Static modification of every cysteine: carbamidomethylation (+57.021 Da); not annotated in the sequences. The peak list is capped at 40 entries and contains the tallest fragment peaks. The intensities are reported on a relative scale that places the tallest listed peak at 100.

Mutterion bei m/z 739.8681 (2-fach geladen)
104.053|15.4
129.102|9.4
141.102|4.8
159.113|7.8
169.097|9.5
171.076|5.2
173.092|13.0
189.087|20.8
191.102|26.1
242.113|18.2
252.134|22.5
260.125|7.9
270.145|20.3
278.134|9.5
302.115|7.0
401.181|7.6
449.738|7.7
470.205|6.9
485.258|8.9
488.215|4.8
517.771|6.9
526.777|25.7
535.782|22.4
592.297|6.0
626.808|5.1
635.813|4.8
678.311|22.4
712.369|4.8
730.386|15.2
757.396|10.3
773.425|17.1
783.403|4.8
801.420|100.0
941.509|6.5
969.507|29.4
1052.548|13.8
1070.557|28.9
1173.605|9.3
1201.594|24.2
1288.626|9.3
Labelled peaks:
191.102 y(2) +TA
278.134 y(3) +S
678.311 y(7)
730.386 b(7)
801.420 b(8) +A
449.738 b(9)++ +P
969.507 b(10) +A
485.258 b(10)++
1070.557 b(11) +T
535.782 b(11)++
1201.594 b(12) +M
1288.626 b(13) +S
173.092 y(2)-H2O
260.125 y(3)-H2O
169.097 b(2)-H2O
712.369 b(7)-H2O
783.403 b(8)-H2O
1052.548 b(11)-H2O
526.777 b(11)-H2O++
592.297 b(12)-H2O++
635.813 b(13)-H2O++
159.113 a(2)
773.425 a(8)
941.509 a(10)
1173.605 a(12)
171.076 int. ST-H2O
189.087 int. ST
252.134 int. TAP-H2O
270.145 int. TAP
401.181 int. PATM
488.215 int. PATMS
104.053 imm(M)
Leading candidate: SVGRQTTAPATMSTA
Confidence: 0.99
Modifications: none
Chemical formula: C59H103N19O23S
Calculated mass: 1477.7195 Da
Intensity explained: 89%
Bonds covered: 7 of 14
Organism: Homo sapiens
Observed mass: 1477.722 Da

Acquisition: Species sampled: Homo sapiens. Sample details: material: prefrontal cortex, sarkosyl-insoluble filament extract; clinical group: FTLD-TDP type C; extract: sarkosyl-insoluble, chymotrypsin digest; fraction: 3. The digestion used chymotrypsin. Instrument: Q Exactive Plus; fragmentation: HCD.